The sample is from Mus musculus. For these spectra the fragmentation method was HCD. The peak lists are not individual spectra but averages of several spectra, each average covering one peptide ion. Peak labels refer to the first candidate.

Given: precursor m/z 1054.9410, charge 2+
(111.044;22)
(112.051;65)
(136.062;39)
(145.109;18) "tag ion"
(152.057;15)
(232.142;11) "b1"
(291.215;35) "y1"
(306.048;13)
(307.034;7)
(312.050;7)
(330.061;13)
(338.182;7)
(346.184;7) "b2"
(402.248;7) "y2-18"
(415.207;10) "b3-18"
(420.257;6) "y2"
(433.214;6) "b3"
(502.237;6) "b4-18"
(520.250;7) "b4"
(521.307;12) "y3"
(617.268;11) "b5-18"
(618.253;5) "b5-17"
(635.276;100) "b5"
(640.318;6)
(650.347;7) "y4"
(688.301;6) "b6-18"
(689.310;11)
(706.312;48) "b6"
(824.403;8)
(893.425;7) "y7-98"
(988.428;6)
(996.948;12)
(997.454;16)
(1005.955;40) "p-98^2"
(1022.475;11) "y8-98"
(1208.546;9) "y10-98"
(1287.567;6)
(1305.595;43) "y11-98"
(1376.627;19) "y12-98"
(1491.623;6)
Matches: {"(+144.10)-SNSSDAPGEES(+79.97)SSETEK(+144.10)": "favoured, 80%", "(+144.10)-SNSSDAPGEESSS(+79.97)ETEK(+144.10)": "outside chance, 10%", "(+144.10)-SNSSDAPGEESS(+79.97)SETEK(+144.10)": "outside chance, 5%"}
These differ only in where the modification sits.
Protein: Nucleolar RNA helicase 2 (Ddx21, Q9JIK5)
Protein positions: 233-249
Taxon: Mus musculus